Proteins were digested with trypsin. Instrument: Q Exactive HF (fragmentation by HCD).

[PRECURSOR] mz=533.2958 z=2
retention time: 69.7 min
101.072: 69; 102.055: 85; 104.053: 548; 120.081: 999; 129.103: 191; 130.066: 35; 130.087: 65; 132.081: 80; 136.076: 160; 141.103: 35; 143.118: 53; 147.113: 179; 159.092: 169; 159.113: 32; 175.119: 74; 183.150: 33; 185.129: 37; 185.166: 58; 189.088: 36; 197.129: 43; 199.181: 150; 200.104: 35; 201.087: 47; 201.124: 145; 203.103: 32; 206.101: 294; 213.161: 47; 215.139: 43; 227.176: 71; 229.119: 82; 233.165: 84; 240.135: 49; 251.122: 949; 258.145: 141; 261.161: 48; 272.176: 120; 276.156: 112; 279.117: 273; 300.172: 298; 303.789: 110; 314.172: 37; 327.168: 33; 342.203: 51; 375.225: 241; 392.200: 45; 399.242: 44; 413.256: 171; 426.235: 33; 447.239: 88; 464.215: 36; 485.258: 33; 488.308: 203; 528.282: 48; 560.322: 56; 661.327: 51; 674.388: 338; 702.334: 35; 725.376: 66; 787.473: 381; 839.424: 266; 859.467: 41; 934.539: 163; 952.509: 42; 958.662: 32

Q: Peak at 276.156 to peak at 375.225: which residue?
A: The spacing of 99.069 matches valine (V), whose residue mass is 99.068.

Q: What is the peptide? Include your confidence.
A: MFLWLVEK 99%

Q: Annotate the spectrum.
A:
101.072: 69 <none>; 102.055: 85 <immonium E>; 104.053: 548 <immonium M>; 120.081: 999 <immonium F>; 129.103: 191 <y1-H2O>; 130.066: 35 <none>; 130.087: 65 <y1-NH3>; 132.081: 80 <none>; 136.076: 160 <none>; 141.103: 35 <none>; 143.118: 53 <none>; 147.113: 179 <y1>; 159.092: 169 <immonium W>; 159.113: 32 <none>; 175.119: 74 <none>; 183.150: 33 <none>; 185.129: 37 <none>; 185.166: 58 <int. LV-CO>; 189.088: 36 <none>; 197.129: 43 <none>; 199.181: 150 <none>; 200.104: 35 <none>; 201.087: 47 <none>; 201.124: 145 <int. VE-CO>; 203.103: 32 <none>; 206.101: 294 <none>; 213.161: 47 <int. LV>; 215.139: 43 <none>; 227.176: 71 <none>; 229.119: 82 <int. VE>; 233.165: 84 <int. FL-CO>; 240.135: 49 <none>; 251.122: 949 <a2>; 258.145: 141 <y2-H2O>; 261.161: 48 <int. FL>; 272.176: 120 <int. LW-CO>; 276.156: 112 <y2>; 279.117: 273 <b2>; 300.172: 298 <int. LW>; 303.789: 110 <none>; 314.172: 37 <none>; 327.168: 33 <none>; 342.203: 51 <int. LVE>; 375.225: 241 <y3>; 392.200: 45 <b3>; 399.242: 44 <int. WLV>; 413.256: 171 <int. LWL>; 426.235: 33 <none>; 447.239: 88 <int. FLW>; 464.215: 36 <none>; 485.258: 33 <none>; 488.308: 203 <y4>; 528.282: 48 <int. WLVE>; 560.322: 56 <int. FLWL>; 661.327: 51 <none>; 674.388: 338 <y5>; 702.334: 35 <none>; 725.376: 66 <none>; 787.473: 381 <y6>; 839.424: 266 <none>; 859.467: 41 <none>; 934.539: 163 <y7>; 952.509: 42 <none>; 958.662: 32 <none>

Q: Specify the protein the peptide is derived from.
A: Myosin heavy chain, striated muscle-like isoform X1 (LOC116299520, A0A6P8IE54, Actinia tenebrosa), residues 432 to 439.

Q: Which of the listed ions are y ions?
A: y1, y2, y3, y4, y5, y6 and y7.

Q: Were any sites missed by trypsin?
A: No.